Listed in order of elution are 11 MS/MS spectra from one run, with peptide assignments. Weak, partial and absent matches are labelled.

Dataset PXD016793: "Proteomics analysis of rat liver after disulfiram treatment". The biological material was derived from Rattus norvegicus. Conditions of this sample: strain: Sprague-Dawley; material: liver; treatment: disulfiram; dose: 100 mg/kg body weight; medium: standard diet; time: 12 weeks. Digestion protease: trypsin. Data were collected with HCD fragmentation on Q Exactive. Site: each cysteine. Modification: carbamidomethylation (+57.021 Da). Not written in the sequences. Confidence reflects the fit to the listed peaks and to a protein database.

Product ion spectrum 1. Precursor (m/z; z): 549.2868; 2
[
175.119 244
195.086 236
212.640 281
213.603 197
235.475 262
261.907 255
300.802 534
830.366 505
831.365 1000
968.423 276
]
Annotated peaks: none made
Rank 1: unknown
Observed mass: 1096.559 Da

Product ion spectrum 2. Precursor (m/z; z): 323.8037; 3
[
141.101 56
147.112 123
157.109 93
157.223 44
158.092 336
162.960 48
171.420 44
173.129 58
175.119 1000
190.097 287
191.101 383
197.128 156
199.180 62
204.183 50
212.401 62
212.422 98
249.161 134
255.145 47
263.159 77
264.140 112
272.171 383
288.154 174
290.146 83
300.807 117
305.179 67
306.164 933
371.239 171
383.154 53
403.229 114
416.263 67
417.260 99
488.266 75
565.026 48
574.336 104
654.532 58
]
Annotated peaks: none made
Rank 1: no confident match
Observed mass: 968.389 Da

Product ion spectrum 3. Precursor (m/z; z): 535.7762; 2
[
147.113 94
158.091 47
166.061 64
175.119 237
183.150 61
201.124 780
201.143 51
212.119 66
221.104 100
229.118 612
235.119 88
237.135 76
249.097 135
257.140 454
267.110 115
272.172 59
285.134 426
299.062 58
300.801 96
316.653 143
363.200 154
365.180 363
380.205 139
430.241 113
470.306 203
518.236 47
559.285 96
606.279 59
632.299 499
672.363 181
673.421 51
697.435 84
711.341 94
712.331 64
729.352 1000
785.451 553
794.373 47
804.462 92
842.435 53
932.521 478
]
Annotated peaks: 175.119 -> y1 +R | 363.200 -> y3 +TS | 632.299 -> y6 +PGD | 316.653 -> y6++ | 729.352 -> y7 +P | 365.180 -> y7++ | 842.435 -> y8 +L | 229.118 -> b2 +DL | 158.091 -> y1-NH3 | 711.341 -> y7-H2O | 712.331 -> y7-NH3 | 201.124 -> a2
Rank 1: DLLPPGDTSR (confidence 0.85) / something unlisted (confidence 0.15)
Modified residues: none; Monoisotopic mass: 1069.5404 Da; Intensity explained: 50%; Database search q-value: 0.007; From protein: Dihydropyrimidinase (Dpys, Q63150); Observed mass: 1069.538 Da
Another precursor seems to contribute: HFLIETGPR/2 at m/z 535.29, with 272.172 -> y2 | 285.134 -> b2 | 430.241 -> y4 | 559.285 -> y5 | 672.363 -> y6 | 785.451 -> y7 | 932.521 -> y8

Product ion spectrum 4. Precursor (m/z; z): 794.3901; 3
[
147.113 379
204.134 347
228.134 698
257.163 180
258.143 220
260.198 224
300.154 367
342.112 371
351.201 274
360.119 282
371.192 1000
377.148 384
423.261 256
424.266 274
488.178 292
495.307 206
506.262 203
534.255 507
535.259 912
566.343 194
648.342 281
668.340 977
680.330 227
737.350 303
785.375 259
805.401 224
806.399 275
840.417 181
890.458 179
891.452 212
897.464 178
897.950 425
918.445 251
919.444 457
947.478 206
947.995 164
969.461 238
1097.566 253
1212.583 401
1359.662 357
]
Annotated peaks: none made
Rank 1: no peptide assigned
Observed mass: 2380.148 Da

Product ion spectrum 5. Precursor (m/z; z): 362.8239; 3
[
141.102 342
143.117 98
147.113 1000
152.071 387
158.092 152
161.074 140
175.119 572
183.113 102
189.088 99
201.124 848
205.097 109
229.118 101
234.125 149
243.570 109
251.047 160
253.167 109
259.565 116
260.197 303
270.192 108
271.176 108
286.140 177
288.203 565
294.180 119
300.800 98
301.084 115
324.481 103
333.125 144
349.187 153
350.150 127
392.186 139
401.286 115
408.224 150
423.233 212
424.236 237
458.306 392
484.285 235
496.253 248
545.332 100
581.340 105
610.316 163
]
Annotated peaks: none made
Rank 1: unassigned
Observed mass: 1085.450 Da

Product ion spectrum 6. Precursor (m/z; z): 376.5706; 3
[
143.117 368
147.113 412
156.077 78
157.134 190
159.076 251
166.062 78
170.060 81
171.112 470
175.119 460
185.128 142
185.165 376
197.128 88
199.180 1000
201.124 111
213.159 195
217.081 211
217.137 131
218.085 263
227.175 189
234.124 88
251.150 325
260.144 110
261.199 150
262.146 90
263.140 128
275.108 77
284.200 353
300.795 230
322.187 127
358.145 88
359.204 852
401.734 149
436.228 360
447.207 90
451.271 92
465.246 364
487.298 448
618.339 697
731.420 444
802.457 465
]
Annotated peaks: 175.119 -> y1 +R | 359.204 -> y3 +PS | 487.298 -> y4 +K | 618.339 -> y5 +M | 731.420 -> y6 +L | 802.457 -> y7 +A | 401.734 -> y7++ | 451.271 -> y8++ +V | 227.175 -> b2 +LI | 199.180 -> a2 | 143.117 -> internal VA-CO | 157.134 -> internal AL-CO | 171.112 -> internal VA | 185.128 -> internal AL | 185.165 -> internal IV-CO | 213.159 -> internal IV | 260.144 -> internal MK
Rank 1: LIVALMKPSR (confidence 0.98)
Modified residues: none; Monoisotopic mass: 1126.6896 Da; Intensity explained: 61%; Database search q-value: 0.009; From protein: Annexin A5 (Anxa5, P14668); Observed mass: 1126.690 Da

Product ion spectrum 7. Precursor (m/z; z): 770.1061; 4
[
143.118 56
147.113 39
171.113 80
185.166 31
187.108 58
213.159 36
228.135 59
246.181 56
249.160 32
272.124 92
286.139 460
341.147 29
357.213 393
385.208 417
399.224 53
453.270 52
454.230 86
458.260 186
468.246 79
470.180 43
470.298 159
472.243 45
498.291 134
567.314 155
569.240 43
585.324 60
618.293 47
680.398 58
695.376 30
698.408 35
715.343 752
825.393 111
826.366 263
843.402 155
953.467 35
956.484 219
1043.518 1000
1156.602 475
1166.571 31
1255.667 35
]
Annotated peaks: 147.113 -> y1 +K | 171.113 -> b2 +VA | 228.135 -> b3 +G | 567.314 -> b6 +LEP | 695.376 -> b7 +Q | 187.108 -> y2-NH3 | 143.118 -> a2
Rank 1: VAGLEPQDLVEAHGTFYTSHCVNTSCGK (confidence 0.45) / something unlisted (confidence 0.55)
Observed mass: 3076.395 Da
Another precursor seems to contribute: LGDVISIQPCPDVK/2 at m/z 770.91, with 246.181 -> y2 | 286.139 -> b3 | 385.208 -> b4 | 458.260 -> y4 | 498.291 -> b5 | 585.324 -> b6 | 618.293 -> y5 | 698.408 -> b7 | 715.343 -> y6 | 843.402 -> y7 | 956.484 -> y8 | 1043.518 -> y9 | 1156.602 -> y10 | 1255.667 -> y11

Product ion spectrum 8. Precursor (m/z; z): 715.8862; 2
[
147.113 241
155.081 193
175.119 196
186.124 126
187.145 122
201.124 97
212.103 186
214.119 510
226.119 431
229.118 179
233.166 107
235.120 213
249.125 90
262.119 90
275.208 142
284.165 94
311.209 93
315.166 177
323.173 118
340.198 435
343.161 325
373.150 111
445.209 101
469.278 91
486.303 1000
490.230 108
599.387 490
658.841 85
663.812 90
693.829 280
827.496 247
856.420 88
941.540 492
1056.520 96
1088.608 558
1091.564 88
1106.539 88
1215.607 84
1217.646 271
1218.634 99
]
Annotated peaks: none made
Rank 1: none found
Observed mass: 1429.758 Da

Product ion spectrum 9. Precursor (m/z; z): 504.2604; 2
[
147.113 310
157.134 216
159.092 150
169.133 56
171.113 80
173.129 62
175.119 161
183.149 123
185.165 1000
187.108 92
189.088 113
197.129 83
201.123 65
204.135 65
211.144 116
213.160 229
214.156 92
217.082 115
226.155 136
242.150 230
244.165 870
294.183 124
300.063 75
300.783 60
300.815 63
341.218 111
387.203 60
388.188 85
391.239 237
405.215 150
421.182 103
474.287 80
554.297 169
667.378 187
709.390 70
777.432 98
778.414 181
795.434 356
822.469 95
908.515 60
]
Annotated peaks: none made
Rank 1: no confident match
Observed mass: 1006.506 Da

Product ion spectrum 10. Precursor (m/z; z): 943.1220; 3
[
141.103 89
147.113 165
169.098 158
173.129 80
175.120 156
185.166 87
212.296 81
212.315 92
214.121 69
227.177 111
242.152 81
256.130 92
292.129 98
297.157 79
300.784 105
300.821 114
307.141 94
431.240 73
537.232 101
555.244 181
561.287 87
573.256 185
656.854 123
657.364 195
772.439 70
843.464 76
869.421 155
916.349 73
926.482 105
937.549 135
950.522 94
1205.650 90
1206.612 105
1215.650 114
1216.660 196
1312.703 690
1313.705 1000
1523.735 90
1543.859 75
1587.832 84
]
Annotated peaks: none made
Rank 1: no confident match
Observed mass: 2826.344 Da

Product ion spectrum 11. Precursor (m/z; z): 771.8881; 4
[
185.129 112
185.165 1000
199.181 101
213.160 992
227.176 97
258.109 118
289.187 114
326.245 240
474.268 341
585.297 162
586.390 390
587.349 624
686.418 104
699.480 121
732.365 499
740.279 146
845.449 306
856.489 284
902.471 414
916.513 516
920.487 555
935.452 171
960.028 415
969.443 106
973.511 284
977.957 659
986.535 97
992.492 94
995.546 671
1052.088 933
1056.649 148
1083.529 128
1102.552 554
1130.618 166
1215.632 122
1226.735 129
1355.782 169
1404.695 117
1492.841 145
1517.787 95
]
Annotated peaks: 289.187 -> y3 +AAK | 474.268 -> y5 +GQ | 587.349 -> y6 +L | 686.418 -> y7 +V | 920.487 -> y9 +M(ox)S | 1130.618 -> y11 +PI | 935.452 -> y17++ | 585.297 -> b5 | 732.365 -> b6 +F | 845.449 -> b7 +L | 902.471 -> b8 +G | 973.511 -> b9 +A | 1102.552 -> b10 +E | 1215.632 -> b11 +L | 977.957 -> b17++ | 856.489 -> y9-CH4SO | 1083.529 -> y20-NH3++ | 969.443 -> b17-NH3++ | 258.109 -> internal QE
Rank 1: ERVEAFLGAELCQEAHNPIM(ox)SVLGQAAK (confidence 0.90)
Modified residues: oxidation on M20; Monoisotopic mass: 3083.5168 Da; Intensity explained: 46%; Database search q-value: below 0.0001; From protein: Glutathione S-transferase theta-2 (Gstt2, P30713); Observed mass: 3083.523 Da
Another precursor seems to contribute: VLLASPELHEAVEEVLPTLKK/3 at m/z 772.45, with 213.160 -> b2 | 326.245 -> b3 | 586.390 -> y5 | 1226.735 -> y11 | 1355.782 -> y12 | 1492.841 -> y13 | 1517.787 -> b14